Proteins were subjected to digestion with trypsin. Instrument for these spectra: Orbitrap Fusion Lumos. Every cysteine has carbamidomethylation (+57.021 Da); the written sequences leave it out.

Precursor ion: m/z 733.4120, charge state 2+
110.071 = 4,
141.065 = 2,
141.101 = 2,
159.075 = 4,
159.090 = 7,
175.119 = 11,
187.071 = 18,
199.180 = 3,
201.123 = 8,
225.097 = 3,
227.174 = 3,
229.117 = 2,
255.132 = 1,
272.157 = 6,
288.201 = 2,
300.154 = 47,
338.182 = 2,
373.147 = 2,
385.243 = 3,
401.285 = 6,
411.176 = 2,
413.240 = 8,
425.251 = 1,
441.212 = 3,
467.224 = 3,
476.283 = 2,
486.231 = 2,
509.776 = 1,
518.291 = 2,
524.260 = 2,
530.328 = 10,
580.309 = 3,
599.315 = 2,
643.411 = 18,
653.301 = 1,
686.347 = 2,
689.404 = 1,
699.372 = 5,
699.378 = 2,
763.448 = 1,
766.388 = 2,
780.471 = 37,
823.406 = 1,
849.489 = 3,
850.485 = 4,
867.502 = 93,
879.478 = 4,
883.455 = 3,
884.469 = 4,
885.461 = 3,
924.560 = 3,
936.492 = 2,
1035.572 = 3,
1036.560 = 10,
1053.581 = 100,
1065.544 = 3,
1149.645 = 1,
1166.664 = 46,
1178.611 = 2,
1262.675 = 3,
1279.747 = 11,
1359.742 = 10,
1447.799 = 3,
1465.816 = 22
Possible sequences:
  GEILWSHLELLR	0.99
Modifications: none | Elemental formula: C68H108N18O18 | Monoisotopic mass: 1464.8089 Da | Explained intensity: 86% | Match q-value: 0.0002 | Precursor neutral mass: 1464.809 Da
Peak assignments: {"y1": 175.119, "y2": 288.201, "y3": 401.285, "y4": 530.328, "y5": 643.411, "y6": 780.471, "y7": 867.502, "y8": 1053.581, "y9": 1166.664, "y10": 1279.747, "b2": 187.071, "b3": 300.154, "b4": 413.240, "b5": 599.315, "b6": 686.347, "b7": 823.406, "b8": 936.492, "b10": 1178.611, "y6-NH3": 763.448, "y7-H2O": 849.489, "y7-H2O^2": 425.251, "y8-H2O": 1035.572, "y8-NH3": 1036.560, "y8-H2O^2": 518.291, "y9-NH3": 1149.645, "b9-H2O^2": 524.260, "a2": 159.075, "a3": 272.157, "a4": 385.243, "p": 1465.816, "int. IL-CO": 199.180, "int. SH": 225.097, "int. IL": 227.174, "int. SHL": 338.182, "int. WSH": 411.176, "int. SHLE": 467.224, "Imm-H": 110.071, "Imm-W": 159.090}